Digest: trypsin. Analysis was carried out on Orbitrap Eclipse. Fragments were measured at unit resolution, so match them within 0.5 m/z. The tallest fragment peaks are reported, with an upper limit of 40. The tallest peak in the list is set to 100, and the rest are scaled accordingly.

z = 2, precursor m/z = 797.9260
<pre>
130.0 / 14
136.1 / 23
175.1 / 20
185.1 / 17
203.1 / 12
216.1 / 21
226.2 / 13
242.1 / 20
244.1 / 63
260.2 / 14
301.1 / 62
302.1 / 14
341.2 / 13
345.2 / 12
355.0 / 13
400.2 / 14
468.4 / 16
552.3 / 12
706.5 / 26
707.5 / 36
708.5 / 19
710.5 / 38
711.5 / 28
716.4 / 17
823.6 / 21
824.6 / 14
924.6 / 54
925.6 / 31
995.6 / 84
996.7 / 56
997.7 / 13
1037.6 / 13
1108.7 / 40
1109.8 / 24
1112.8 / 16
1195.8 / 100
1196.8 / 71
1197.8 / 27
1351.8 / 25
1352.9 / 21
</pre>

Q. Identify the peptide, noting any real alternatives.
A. NEGVSLATLSALYTR (near certain)

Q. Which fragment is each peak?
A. 175.1 -> y1 | 552.3 -> y4 | 710.5 -> y6 | 823.6 -> y7 | 924.6 -> y8 | 995.6 -> y9 | 1108.7 -> y10 | 1195.8 -> y11 | 1351.8 -> y13 | 244.1 -> b2 | 301.1 -> b3 | 400.2 -> b4 | 226.2 -> b2-H2O | 216.1 -> a2 | 136.1 -> Y immonium | 824.6 -> y7 M+1 | 925.6 -> y8 M+1 | 996.7 -> y9 M+1 | 1109.8 -> y10 M+1 | 1196.8 -> y11 M+1 | 1352.9 -> y13 M+1